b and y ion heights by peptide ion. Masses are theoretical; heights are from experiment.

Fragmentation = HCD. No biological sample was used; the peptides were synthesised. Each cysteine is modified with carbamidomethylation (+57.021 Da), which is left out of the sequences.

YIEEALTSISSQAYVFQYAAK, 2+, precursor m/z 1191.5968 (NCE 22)
147.113 = 3 "y(1)"
218.150 = 3 "y(2)"
289.187 = 14 "y(3)"
452.250 = 14 "y(4)"
535.240 = 3 "b(4)"
580.309 = 15 "y(5)"
606.277 = 15 "b(5)"
719.361 = 29 "b(6)"
727.377 = 36 "y(6)"
820.409 = 20 "b(7)"
826.446 = 18 "y(7)"
907.441 = 12 "b(8)"
989.002 = 3 "y(18)++"
989.509 = 24 "y(8)"
1020.525 = 10 "b(9)"
1053.523 = 3 "y(19)++"
1060.546 = 28 "y(9)"
1107.557 = 9 "b(10)"
1188.605 = 14 "y(10)"
1275.637 = 36 "y(11)"
1322.647 = 4 "b(12)"
1362.669 = 100 "y(12)"
1393.685 = 11 "b(13)"
1475.753 = 22 "y(13)"
1562.785 = 37 "y(14)"
1655.816 = 9 "b(15)"
1663.833 = 28 "y(15)"
1776.917 = 10 "y(16)"

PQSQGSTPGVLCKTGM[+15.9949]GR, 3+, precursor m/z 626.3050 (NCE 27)
175.119 = 1 "y(1)"
226.119 = 43 "b(2)"
232.140 = 1 "y(2)"
313.151 = 8 "b(3)"
333.174 = 2 "y(6)++"
413.189 = 6 "y(7)++"
436.197 = 4 "y(4)"
441.209 = 5 "b(4)"
469.731 = 8 "y(8)++"
498.231 = 1 "b(5)"
519.265 = 1 "y(9)++"
537.245 = 13 "y(5)"
547.776 = 1 "y(10)++"
585.263 = 2 "b(6)"
596.302 = 28 "y(11)++"
646.826 = 7 "y(12)++"
665.340 = 8 "y(6)"
686.310 = 4 "b(7)"
690.342 = 7 "y(13)++"
718.853 = 31 "y(14)++"
721.359 = 2 "b(14)++"
782.882 = 16 "y(15)++"
823.387 = 1 "b(16)++"
825.371 = 13 "y(7)"
826.398 = 100 "y(16)++"
840.385 = 5 "b(9)"
890.427 = 10 "y(17)++"
938.455 = 7 "y(8)"
939.453 = 8 "b(10)"
1037.523 = 1 "y(9)"
1052.537 = 3 "b(11)"
1094.545 = 2 "y(10)"
1191.597 = 7 "y(11)"
1212.568 = 1 "b(12)"
1436.698 = 1 "y(14)"

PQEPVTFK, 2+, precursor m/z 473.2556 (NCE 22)
147.113 = 19 "y(1)"
226.119 = 80 "b(2)"
294.181 = 16 "y(2)"
355.161 = 47 "b(3)"
395.229 = 12 "y(3)"
424.729 = 7 "y(7)++"
494.297 = 2 "y(4)"
551.282 = 7 "b(5)"
591.350 = 65 "y(5)"
652.330 = 11 "b(6)"
720.393 = 100 "y(6)"
799.398 = 14 "b(7)"
848.451 = 55 "y(7)"

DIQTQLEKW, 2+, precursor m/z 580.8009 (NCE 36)
205.097 = 32 "y(1)"
229.118 = 44 "b(2)"
333.192 = 100 "y(2)"
352.192 = 1 "y(5)++"
357.177 = 26 "b(3)"
458.225 = 15 "b(4)"
462.235 = 27 "y(3)"
575.319 = 24 "y(4)"
586.283 = 4 "b(5)"
699.367 = 4 "b(6)"
703.377 = 9 "y(5)"
804.425 = 26 "y(6)"
828.410 = 1 "b(7)"
932.484 = 13 "y(7)"

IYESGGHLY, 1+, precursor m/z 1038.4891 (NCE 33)
277.155 = 5 "b(2)"
295.165 = 3 "y(2)"
406.197 = 3 "b(3)"
432.224 = 28 "y(3)"
489.246 = 10 "y(4)"
493.229 = 1 "b(4)"
546.267 = 10 "y(5)"
550.251 = 1 "b(5)"
607.272 = 5 "b(6)"
633.299 = 21 "y(6)"
744.331 = 100 "b(7)"
762.342 = 11 "y(7)"
857.415 = 37 "b(8)"
925.405 = 10 "y(8)"

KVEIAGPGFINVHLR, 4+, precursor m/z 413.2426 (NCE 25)
175.119 = 3 "y(1)"
213.135 = 1 "y(3)++"
228.171 = 1 "b(2)"
262.669 = 1 "y(4)++"
271.171 = 8 "b(5)++"
288.203 = 6 "y(2)"
299.682 = 2 "b(6)++"
300.180 = 1 "y(7)+++"
319.187 = 1 "y(8)+++"
319.690 = 2 "y(5)++"
348.208 = 1 "b(7)++"
351.538 = 100 "y(9)+++"
357.213 = 4 "b(3)"
370.545 = 21 "y(10)+++"
376.232 = 9 "y(6)++"
394.224 = 1 "y(11)+++"
425.262 = 9 "y(3)"
449.767 = 11 "y(7)++"
470.297 = 36 "b(4)"
478.277 = 43 "y(8)++"
524.330 = 5 "y(4)"
526.804 = 38 "y(9)++"
541.334 = 11 "b(5)"
555.314 = 24 "y(10)++"
590.833 = 3 "y(11)++"
598.356 = 27 "b(6)"
638.373 = 14 "y(5)"
751.457 = 7 "y(6)"
898.526 = 1 "y(7)"
899.499 = 1 "b(9)"
955.547 = 3 "y(8)"

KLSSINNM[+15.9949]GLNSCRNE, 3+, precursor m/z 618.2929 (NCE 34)
148.060 = 87 "y(1)"
242.186 = 11 "b(2)"
262.103 = 6 "y(2)"
329.218 = 6 "b(3)"
379.214 = 10 "b(7)++"
416.250 = 6 "b(4)"
418.204 = 15 "y(3)"
452.731 = 12 "b(8)++"
529.334 = 11 "b(5)"
578.235 = 22 "y(4)"
643.377 = 10 "b(6)"
665.267 = 50 "y(5)"
757.420 = 19 "b(7)"
779.310 = 100 "y(6)"
892.394 = 10 "y(7)"
949.416 = 30 "y(8)"
961.477 = 20 "b(9)"

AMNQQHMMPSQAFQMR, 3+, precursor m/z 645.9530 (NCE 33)
175.119 = 34 "y(1)"
203.085 = 18 "b(2)"
306.159 = 9 "y(2)"
317.128 = 4 "b(3)"
355.656 = 11 "b(6)++"
421.176 = 5 "b(7)++"
434.211 = 21 "y(7)++"
434.218 = 21 "y(3)"
482.737 = 27 "y(8)++"
581.286 = 47 "y(4)"
652.324 = 67 "y(5)"
682.307 = 16 "y(11)++"
710.304 = 17 "b(6)"
746.336 = 5 "y(12)++"
780.382 = 31 "y(6)"
841.344 = 33 "b(7)"
867.414 = 57 "y(7)"
964.467 = 100 "y(8)"
972.385 = 30 "b(8)"
1095.507 = 20 "y(9)"
1226.548 = 10 "y(10)"
1363.607 = 7 "y(11)"

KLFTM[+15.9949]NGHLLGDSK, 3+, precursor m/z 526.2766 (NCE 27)
147.113 = 13 "y(1)"
234.145 = 100 "y(2)"
242.186 = 7 "b(2)"
349.172 = 1 "y(3)"
385.214 = 4 "y(7)++"
389.255 = 3 "b(3)"
406.193 = 10 "y(4)"
413.725 = 1 "y(8)++"
470.746 = 1 "y(9)++"
473.234 = 23 "b(8)++"
519.277 = 19 "y(5)"
529.776 = 18 "b(9)++"
544.264 = 5 "y(10)++"
586.318 = 9 "b(10)++"
594.788 = 16 "y(11)++"
614.829 = 2 "b(11)++"
632.361 = 16 "y(6)"
637.338 = 3 "b(5)"
668.322 = 54 "y(12)++"
672.342 = 86 "b(12)++"
715.858 = 9 "b(13)++"
724.864 = 34 "y(13)++"
751.381 = 1 "b(6)"
769.420 = 3 "y(7)"
808.402 = 2 "b(7)"
826.442 = 3 "y(8)"
940.485 = 3 "y(9)"
945.461 = 4 "b(8)"
1058.545 = 1 "b(9)"
1087.520 = 1 "y(10)"
1188.568 = 2 "y(11)"

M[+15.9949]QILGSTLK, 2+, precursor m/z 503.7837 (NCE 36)
147.113 = 41 "y(1)"
260.197 = 28 "y(2)"
276.101 = 52 "b(2)"
309.695 = 2 "y(6)++"
361.245 = 14 "y(3)"
389.185 = 34 "b(3)"
430.266 = 2 "y(8)++"
448.277 = 12 "y(4)"
502.269 = 2 "b(4)"
505.298 = 78 "y(5)"
618.382 = 100 "y(6)"
731.466 = 58 "y(7)"
859.525 = 6 "y(8)"